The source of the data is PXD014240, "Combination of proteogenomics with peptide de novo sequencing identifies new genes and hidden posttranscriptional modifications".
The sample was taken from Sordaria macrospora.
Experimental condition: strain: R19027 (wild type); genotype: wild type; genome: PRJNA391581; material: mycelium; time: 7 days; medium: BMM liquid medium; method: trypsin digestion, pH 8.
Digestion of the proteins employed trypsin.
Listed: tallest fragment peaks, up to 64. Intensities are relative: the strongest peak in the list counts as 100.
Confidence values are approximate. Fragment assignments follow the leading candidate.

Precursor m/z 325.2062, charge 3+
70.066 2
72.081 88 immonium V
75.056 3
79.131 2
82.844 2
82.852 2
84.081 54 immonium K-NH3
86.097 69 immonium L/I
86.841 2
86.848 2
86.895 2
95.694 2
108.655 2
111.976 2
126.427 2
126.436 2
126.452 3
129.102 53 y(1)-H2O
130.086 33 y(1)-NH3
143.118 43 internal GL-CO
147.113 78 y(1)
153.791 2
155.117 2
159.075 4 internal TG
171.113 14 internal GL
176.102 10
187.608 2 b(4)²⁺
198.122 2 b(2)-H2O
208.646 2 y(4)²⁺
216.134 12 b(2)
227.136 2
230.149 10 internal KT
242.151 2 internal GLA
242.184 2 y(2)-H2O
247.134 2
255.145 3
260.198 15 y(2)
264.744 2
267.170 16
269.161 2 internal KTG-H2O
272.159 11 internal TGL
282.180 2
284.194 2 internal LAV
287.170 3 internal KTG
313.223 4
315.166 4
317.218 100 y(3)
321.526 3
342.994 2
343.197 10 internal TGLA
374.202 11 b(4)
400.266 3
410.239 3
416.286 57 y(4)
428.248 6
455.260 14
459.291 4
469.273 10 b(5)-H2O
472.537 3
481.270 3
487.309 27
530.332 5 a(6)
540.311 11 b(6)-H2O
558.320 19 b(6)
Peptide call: SKTGLAVGLK
P(correct): 0.99
Close rivals: none in contention
Mods: none | Monoisotopic mass: 972.5968 Da | Precursor error: -0.0 ppm | Matched intensity: 83% | Bonds covered: 6 of 9 | From protein: 60S ribosomal protein L36 (SMACR_04580, A0A8S9A4U4) | Species: Sordaria macrospora